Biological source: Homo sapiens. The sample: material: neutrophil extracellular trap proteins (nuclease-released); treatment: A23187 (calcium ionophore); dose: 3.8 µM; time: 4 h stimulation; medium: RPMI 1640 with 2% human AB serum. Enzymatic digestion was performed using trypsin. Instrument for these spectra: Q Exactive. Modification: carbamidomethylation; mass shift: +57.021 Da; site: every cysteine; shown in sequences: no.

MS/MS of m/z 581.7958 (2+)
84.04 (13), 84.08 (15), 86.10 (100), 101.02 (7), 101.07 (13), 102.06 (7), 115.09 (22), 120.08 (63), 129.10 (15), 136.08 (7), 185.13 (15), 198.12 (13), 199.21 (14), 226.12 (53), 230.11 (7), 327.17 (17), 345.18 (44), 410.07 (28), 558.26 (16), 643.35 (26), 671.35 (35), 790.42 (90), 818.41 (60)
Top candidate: RDTANLFPQT
Chance of being right: 90%
Next best: none in contention
Mods: none; Theoretical neutral mass: 1161.5778 Da; Explained intensity: 82%; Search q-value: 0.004; Protein: Ceruloplasmin (CP, P00450); Location: 672-681; Specificity: one end was not made by the enzyme
Fragment assignments: 345.18 is y_3 | 558.26 is b_5 | 671.35 is b_6 | 818.41 is b_7 | 102.06 is y_1-H2O | 230.11 is y_2-H2O | 327.17 is y_3-H2O | 643.35 is a_6 | 790.42 is a_7 | 198.12 is int(PQ-CO) | 226.12 is int(PQ) | 84.04 is Imm-Q-NH3 | 86.10 is Imm-L/I | 101.07 is Imm-Q | 120.08 is Imm-F